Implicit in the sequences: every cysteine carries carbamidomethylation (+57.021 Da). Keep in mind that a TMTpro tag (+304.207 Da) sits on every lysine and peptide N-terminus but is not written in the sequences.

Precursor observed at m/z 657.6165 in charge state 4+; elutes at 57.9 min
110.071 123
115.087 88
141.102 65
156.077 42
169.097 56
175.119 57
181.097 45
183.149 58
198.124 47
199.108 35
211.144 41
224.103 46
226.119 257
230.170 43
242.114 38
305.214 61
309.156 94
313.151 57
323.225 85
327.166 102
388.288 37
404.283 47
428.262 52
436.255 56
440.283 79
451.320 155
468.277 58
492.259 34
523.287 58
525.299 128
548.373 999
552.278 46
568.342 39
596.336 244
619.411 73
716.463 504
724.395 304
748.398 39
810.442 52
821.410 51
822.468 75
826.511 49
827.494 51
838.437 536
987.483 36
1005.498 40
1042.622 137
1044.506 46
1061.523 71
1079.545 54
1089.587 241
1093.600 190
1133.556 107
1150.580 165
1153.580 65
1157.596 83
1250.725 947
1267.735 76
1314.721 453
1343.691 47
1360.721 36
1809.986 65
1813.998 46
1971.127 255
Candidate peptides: {"YGAQNPSGAPLPQPTQPAPK": "99%"}
Modifications: only the fixed ones; Precursor error: +0.2 ppm; Explained intensity: 61%; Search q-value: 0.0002; Protein's organism: Rattus norvegicus; Order not fixed by the main ion series: P6-G8, P10-L11, P12-Q13, P14-Q16
Marked peaks: 141.102: int. AP-CO; 169.097: int. AP; 181.097: int. PT-H2O; 183.149: int. PL-CO; 198.124: int. PQ-CO; 199.108: int. PT; 211.144: int. PL; 224.103: int. PSG-H2O; 226.119: int. PQ; 242.114: int. PSG; 305.214: cleaved tag; 309.156: int. QPT-H2O; 313.151: int. PSGA; 327.166: int. QPT; 436.255: int. PLPQ; 440.283: a1; 451.320: y1; 468.277: b1; 523.287: int. PSGAPL; 525.299: b2; 548.373: y2; 552.278: int. PQPTQ; 568.342: a3; 596.336: b3; 619.411: y3; 716.463: y4; 724.395: b4; 810.442: a5; 821.410: b5-NH3; 827.494: y5-NH3; 838.437: b5; 1005.498: b7-NH3; 1042.622: y7; 1079.545: b8; 1133.556: b9-NH3; 1150.580: b9; 1267.735: y9; 1343.691: b11-NH3; 1360.721: b11

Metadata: The sample derives from Rattus norvegicus. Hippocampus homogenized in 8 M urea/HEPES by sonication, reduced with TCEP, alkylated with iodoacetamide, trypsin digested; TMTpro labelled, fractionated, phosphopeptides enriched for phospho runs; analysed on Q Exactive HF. The enzyme used for digestion was trypsin. The instrument in this experiment was Q Exactive HF.